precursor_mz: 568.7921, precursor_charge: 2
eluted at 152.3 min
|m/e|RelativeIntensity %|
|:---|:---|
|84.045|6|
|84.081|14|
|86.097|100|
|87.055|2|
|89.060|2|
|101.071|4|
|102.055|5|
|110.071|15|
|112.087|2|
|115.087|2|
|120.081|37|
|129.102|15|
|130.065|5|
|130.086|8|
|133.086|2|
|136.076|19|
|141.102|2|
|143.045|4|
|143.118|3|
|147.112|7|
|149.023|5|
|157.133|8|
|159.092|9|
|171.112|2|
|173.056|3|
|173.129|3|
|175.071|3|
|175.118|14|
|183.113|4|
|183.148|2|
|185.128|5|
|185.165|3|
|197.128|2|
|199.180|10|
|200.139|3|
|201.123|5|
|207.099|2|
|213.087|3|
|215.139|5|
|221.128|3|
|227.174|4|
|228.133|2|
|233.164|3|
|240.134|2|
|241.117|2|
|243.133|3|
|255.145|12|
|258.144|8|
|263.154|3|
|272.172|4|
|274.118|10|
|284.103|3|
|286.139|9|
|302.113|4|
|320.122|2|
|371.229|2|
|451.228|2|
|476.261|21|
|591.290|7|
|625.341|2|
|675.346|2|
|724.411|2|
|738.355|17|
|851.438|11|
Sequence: N(deam)GLLFDGFPR, 0.98
Mods: deamidation on N1
Formula: C53H77N13O15
Calculated mass: 1135.5662 Da
Error: +3.0 ppm
Explained intensity: 55%
Cleavages seen: 7 of 9
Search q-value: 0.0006
Protein match: Adenylate kinase 2 (Smp_061940, A0A3Q0KGQ7)
Protein's organism: Schistosoma mansoni
Ions assigned:
ion	m/z
imm. L/I	86.097
imm. R-NH3	112.087
imm. F	120.081
internal GL-CO	143.118
internal GL	171.112
b2	173.056
y1	175.118
internal LL-CO	199.180
internal LL	227.174
y2-NH3	255.145
a3	258.144
y2	272.172
b3	286.139
internal FDG	320.122
y4	476.261
y5	591.290
y6	738.355
y7	851.438

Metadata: The sample material stems from Schistosoma mansoni. The digesting enzyme was trypsin.